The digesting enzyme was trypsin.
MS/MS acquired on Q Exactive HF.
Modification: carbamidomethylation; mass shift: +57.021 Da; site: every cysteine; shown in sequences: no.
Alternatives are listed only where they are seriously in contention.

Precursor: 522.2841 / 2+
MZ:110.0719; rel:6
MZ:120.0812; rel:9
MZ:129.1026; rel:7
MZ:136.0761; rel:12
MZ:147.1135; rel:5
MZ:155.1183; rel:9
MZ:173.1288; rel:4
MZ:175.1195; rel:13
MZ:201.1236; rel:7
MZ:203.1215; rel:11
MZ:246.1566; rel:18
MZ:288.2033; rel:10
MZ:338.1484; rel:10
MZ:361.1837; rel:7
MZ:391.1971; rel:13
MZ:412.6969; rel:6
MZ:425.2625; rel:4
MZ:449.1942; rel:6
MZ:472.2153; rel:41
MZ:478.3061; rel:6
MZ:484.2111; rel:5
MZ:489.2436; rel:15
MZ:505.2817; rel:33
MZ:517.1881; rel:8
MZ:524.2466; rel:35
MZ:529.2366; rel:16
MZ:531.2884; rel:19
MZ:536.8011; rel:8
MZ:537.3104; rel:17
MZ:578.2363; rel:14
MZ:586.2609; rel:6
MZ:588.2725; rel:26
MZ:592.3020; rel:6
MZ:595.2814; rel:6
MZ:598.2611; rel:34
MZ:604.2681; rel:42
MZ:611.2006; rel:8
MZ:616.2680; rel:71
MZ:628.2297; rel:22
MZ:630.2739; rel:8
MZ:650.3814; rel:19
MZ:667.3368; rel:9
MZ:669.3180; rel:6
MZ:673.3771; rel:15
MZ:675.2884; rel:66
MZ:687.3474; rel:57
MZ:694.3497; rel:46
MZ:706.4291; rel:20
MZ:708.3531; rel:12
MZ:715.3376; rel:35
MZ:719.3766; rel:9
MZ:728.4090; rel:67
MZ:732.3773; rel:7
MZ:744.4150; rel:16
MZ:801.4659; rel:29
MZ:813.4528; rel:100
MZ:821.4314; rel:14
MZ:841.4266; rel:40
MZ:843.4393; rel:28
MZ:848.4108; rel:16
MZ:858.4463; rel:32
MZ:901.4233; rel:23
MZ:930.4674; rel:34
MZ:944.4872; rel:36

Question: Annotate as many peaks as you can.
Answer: y1 147.11, y4 537.31, y5 650.38, y6 813.45, y7 944.49, y1-H2O 129.10, b4-H2O 489.24, b5-NH3 604.27, a2 203.12, imm. Y 136.08

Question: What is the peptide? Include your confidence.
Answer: {"VMYLNLYK": 0.99}

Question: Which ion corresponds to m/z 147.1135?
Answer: Ion y1 is the peak at m/z 147.1135: the last residue (K), charge 1+.

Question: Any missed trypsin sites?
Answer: Zero missed sites.

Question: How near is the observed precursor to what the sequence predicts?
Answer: The theoretical value, m/z 522.2833, yields a relative error of +1.4 ppm.

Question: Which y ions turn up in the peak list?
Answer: y1, y4, y5, y6 and y7.